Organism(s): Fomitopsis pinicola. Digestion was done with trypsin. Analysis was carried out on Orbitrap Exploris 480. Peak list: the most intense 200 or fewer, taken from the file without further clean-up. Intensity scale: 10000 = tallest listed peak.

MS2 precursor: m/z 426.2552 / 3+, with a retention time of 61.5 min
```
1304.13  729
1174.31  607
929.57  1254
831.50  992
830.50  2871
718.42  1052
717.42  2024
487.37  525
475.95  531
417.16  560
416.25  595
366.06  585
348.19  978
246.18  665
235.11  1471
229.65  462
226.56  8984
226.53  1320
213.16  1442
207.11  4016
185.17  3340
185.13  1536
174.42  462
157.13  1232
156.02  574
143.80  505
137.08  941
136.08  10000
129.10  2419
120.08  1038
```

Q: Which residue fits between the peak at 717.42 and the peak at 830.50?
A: That is a gap of 113.08, so it matches leucine or isoleucine (L/I) (residue mass 113.08).

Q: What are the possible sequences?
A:
1. YALVLDDLKVK 0.99

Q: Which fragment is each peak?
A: 129.10 = y1-H2O; 136.08 = Imm-Y; 137.08 = Imm-Y iso1; 157.13 = int. AL-CO; 185.13 = int. AL; 185.17 = int. LV-CO; 207.11 = a2; 213.16 = int. LV; 235.11 = b2; 246.18 = y2; 348.19 = b3; 487.37 = y4; 717.42 = y6; 718.42 = y6 iso1; 830.50 = y7; 831.50 = y7 iso1; 929.57 = y8

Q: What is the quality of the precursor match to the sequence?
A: Calculated m/z: 426.2552; error: -0.1 ppm.

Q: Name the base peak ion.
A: The signal at m/z 136.08 corresponds to Imm-Y, namely the immonium ion of tyrosine.